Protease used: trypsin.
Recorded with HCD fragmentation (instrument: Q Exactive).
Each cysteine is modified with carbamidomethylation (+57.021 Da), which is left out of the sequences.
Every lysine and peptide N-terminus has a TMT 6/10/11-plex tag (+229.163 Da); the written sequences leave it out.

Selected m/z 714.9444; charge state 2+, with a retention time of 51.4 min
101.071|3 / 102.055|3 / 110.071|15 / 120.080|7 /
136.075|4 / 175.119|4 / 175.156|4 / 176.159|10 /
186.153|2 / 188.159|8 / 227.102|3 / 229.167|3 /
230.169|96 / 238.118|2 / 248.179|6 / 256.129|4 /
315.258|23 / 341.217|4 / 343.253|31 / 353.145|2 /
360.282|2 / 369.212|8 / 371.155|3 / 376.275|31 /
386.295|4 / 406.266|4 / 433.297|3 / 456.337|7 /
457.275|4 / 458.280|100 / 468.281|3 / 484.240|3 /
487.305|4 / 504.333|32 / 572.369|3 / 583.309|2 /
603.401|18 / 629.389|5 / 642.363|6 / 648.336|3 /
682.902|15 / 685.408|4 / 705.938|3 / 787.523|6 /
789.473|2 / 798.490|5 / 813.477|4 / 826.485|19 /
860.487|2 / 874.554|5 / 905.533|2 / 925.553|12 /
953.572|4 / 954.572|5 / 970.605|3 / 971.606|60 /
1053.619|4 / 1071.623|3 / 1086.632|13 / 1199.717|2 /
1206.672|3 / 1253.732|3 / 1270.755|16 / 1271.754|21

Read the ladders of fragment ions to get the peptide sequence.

The 2+ precursor at m/z 714.9444 corresponds to a neutral mass of 1427.874 Da.

Reading from the C-terminal end, the y series starts at water plus a proton (19.018):
y1 376.275: +357.257 = K(+229.16)
y2 504.333: +128.058 = Q
y3 603.401: +99.068 = V
y5 787.523: +184.122 = a mass that would fit A + L/I
y6 874.554: +87.031 = S
y7 971.606: +97.052 = P
y8 1086.632: +115.026 = D
Last y ion to whole peptide (MH+): 342.25 = L/I with the terminal +229.16

b-ion series, N-terminus onward, starting at 1.007 (a proton):
b1 343.253: +342.246 = L/I with the terminal +229.16
b2 458.280: +115.027 = D
b4 642.363: +184.083 = a mass that would fit P + S
b6 826.485: +184.122 = a mass that would fit A + L/I
b7 925.553: +99.068 = V
b8 1053.619: +128.066 = Q
Last b ion to MH+ minus water: 357.25 = K(+229.16)

Partial sequence: LDPS[184.122]VQK. Any L could be I.

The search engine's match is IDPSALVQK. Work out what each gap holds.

184.122 = AL (calculated 184.121)
Whole peptide: calculated 1427.875 Da, measured 1427.874.

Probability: 0.99
Explained peaks: y1 +K = 376.275, y2 +Q = 504.333, y3 +V = 603.401, y5 +AL = 787.523, y6 +S = 874.554, y7 +P = 971.606, y8 +D = 1086.632, b1 +I = 343.253, b2 +D = 458.280, b4 +PS = 642.363, b6 +AL = 826.485, b7 +V = 925.553, b8 +Q = 1053.619, y2-NH3 = 487.305, y7-NH3 = 954.572, a1 = 315.258, a6 = 798.490, precursor-H2O++ = 705.938, internal PSA-H2O = 238.118, internal PSA = 256.129, internal LVQ = 341.217, internal PSAL = 369.212, internal DPSA = 371.155, internal PSALV = 468.281, Imm-Q = 101.071, cleaved tag = 230.169